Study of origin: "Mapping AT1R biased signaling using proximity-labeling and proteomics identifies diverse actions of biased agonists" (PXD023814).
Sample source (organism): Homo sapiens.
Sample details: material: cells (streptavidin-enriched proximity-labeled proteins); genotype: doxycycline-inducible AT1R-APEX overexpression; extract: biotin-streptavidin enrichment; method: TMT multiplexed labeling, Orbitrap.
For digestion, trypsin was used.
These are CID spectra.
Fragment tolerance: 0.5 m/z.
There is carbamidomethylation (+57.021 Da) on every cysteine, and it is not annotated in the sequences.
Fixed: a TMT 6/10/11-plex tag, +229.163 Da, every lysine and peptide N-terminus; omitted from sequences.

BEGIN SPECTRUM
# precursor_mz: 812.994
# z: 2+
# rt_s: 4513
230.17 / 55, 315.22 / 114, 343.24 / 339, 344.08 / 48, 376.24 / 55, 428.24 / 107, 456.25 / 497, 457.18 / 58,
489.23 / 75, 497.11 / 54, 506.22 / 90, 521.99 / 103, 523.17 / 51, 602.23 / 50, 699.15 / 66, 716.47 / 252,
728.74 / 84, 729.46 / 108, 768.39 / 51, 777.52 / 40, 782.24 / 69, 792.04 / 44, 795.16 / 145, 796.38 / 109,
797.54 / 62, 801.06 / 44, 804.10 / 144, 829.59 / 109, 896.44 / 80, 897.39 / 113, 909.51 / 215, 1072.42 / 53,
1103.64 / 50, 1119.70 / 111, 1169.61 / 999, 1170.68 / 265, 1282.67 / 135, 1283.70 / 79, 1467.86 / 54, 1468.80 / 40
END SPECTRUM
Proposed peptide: LLPGWLPLPSFR (prob. 99%)
Mods: only the fixed ones
Formula: C78[13C]4H126N17[15N]O16
Matched intensity: 72%
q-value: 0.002
Neutral mass: 1623.973 Da
Order not fixed by the main ion series: G4-W5, P7-L8, P9-R12
Peak assignments:
ion	m/z
a1	315.22
b1	343.24
a2	428.24
b2	456.25
b2 isotope	457.18
y4-NH3	489.23
y4	506.22
y5-NH3	602.23
y6	716.47
a5	768.39
p-H2O++	804.10
y7	829.59
b6	909.51
y9	1072.42
b8	1119.70
y10	1169.61
y10 isotope	1170.68
y11	1282.67
y11 isotope	1283.70